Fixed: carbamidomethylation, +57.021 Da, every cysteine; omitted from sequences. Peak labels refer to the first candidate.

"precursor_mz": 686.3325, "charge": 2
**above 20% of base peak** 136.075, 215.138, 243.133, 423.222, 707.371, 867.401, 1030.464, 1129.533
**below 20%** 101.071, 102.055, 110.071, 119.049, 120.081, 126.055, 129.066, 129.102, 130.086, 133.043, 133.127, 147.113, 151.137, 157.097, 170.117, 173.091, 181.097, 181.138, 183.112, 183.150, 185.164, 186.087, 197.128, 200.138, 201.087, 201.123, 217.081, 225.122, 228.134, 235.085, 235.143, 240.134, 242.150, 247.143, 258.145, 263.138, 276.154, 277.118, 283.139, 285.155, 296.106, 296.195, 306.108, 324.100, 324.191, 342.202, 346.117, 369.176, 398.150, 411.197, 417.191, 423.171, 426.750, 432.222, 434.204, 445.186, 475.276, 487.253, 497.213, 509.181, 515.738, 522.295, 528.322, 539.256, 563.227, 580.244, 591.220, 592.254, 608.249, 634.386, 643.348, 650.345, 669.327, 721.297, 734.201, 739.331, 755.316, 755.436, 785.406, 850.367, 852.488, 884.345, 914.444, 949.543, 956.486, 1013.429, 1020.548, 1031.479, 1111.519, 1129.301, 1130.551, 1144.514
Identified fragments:
101.071: immonium Q
102.055: a1
120.081: immonium F
129.102: y1-H2O
130.086: y1-NH3
133.043: immonium C(cam)
136.075: immonium Y
147.113: y1
186.087: int. GQ
200.138: int. QV-CO
215.138: a2
225.122: b2-H2O
228.134: int. QV
235.143: int. VY-CO
243.133: b2
247.143: int. VF
258.145: y2-H2O
263.138: int. VY
276.154: y2
277.118: int. FE
285.155: int. GQV
296.106: int. YC-CO
324.100: int. YC
324.191: b3-H2O
342.202: b3
346.117: int. CGQ
423.171: int. VYC
423.222: y3
432.222: int. GQVF
434.204: y7++
445.186: int. CGQV
487.253: b4-H2O
509.181: int. YCGQ
515.738: y8++
522.295: y4
650.345: y5
707.371: y6
850.367: b7
867.401: y7
1013.429: y8-NH3
1030.464: y8
1111.519: y9-H2O
1129.533: y9
Match: EIVYCGQVFEK [very strong, 99%]
PTMs: only the fixed ones; Molecular formula: C62H94N14O19S; Monoisotopic mass: 1370.6540 Da; Precursor mass error: -2.6 ppm; Bonds covered: 9 of 10; Taxon: Homo sapiens; Order not shown by the fragments: E1-I2

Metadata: The sample under study is from Homo sapiens. The sample: strain: HCA2-hTert; material: primary fibroblasts; genotype: wild type; treatment: heavy SILAC labeling (13C6 Arg, 13C6 Lys); time: 4 days of labeling; medium: SILAC MEM with 15% dialyzed FBS; setting: confluent quiescent culture; fraction: 3. Spectra were acquired by HCD fragmentation.